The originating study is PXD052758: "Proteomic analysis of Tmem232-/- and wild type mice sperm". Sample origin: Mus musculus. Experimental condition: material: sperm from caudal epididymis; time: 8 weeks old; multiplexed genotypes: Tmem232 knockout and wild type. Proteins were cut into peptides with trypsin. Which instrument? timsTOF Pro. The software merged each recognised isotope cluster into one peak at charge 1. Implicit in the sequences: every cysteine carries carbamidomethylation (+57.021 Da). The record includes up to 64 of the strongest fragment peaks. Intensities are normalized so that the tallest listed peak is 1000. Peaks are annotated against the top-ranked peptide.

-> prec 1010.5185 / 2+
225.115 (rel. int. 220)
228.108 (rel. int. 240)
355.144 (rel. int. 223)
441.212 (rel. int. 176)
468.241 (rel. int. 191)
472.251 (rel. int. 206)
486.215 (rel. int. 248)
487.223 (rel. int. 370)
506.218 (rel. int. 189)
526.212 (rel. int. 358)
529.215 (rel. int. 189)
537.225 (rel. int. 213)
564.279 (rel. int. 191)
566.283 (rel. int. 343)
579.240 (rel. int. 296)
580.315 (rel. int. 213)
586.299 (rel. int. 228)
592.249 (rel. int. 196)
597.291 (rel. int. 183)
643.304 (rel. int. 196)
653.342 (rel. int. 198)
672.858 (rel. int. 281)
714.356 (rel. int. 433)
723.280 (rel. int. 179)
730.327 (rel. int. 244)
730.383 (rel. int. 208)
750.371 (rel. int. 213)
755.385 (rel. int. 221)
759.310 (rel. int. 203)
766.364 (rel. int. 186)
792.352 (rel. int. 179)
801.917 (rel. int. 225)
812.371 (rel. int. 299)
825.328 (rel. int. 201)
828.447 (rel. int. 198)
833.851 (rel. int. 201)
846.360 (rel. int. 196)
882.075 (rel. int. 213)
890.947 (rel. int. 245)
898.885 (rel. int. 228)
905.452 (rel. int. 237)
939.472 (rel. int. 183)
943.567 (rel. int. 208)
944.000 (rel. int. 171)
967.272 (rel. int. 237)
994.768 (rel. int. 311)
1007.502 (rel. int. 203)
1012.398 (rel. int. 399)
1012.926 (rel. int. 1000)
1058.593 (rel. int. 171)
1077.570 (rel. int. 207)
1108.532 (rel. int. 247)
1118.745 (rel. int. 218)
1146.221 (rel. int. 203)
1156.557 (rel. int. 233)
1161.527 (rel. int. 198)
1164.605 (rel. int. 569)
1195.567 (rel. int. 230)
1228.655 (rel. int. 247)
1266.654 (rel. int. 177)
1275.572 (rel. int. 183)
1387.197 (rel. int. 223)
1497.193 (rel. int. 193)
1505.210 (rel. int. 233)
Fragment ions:
- 566.283: y4
- 1077.570: y9
- 1164.605: y10
- 486.215: b4
- 755.385: b7
- 1195.567: b12-H2O
Likeliest peptide: LQEDLGVTSAQALQYLDR
Match confidence: 90%
Molecular formula: C87H142N24O31
Theoretical neutral mass: 2019.0273 Da
Error: -2.4 ppm
Share of listed intensity explained: 12%
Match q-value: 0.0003
Residues the ladder does not order: L1-D4, L5-V7, A10-Q14, Y15-R18